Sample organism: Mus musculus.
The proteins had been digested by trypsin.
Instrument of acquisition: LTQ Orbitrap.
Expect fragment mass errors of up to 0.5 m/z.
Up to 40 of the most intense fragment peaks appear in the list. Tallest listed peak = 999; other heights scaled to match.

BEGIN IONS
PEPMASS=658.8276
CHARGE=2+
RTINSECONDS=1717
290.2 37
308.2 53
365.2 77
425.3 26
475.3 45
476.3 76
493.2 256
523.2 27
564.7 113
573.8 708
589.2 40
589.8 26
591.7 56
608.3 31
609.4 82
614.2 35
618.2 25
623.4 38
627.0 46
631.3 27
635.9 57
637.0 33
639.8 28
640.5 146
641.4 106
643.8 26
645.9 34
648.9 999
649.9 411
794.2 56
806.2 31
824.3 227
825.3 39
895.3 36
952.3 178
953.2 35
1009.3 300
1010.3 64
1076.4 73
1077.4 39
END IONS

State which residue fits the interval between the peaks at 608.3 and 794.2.
Delta = 185.9; match: tryptophan (W) (residue mass 186.1).

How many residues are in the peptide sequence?
Its length is 12 residues.

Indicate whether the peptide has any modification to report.
Yes - a heavy SILAC label on R12.

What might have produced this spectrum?
VAHGGTWDQPSR[+6.0201] (almost certain, 99%)

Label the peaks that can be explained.
290.2 b3-H2O | 308.2 b3 | 475.3 y4-H2O | 493.2 y4 | 523.2 b6 | 564.7 y10-H2O^2 | 573.8 y10^2 | 608.3 y5 | 609.4 y11^2 | 794.2 y6 | 806.2 b8-H2O | 824.3 b8 | 825.3 b8+i | 895.3 y7 | 952.3 y8 or b9 | 1009.3 y9 | 1010.3 y9+i

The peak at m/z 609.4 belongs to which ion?
m/z 609.4 corresponds to y11^2, i.e. the last 11 residues (AHGGTWDQPSR), charge 2+.

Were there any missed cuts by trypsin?
Count: 0.